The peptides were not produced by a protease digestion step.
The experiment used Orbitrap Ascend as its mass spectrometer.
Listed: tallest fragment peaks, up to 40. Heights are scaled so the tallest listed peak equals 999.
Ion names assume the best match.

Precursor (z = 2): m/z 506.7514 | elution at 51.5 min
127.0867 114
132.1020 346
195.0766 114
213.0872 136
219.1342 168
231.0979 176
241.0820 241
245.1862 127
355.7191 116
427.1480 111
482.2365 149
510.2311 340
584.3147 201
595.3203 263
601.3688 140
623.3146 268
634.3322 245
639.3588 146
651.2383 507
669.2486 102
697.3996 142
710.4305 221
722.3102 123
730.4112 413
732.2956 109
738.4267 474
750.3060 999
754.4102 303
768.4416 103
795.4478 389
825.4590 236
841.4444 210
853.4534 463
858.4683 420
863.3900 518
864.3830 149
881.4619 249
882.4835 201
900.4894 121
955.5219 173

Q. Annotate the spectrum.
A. y1 at 132.10, y2 at 245.19, y7 at 754.41, b6 at 669.25, b2-H2O at 241.08, b6-H2O at 651.24, b7-H2O at 750.31, b8-H2O at 863.39, a2 at 231.10

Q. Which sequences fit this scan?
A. EESGEHVIL (prob. 99%)

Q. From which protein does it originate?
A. 116 kDa U5 small nuclear ribonucleoprotein component (EFTUD2, Q15029), residues 622 to 630.

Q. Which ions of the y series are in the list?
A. y1, y2 and y7.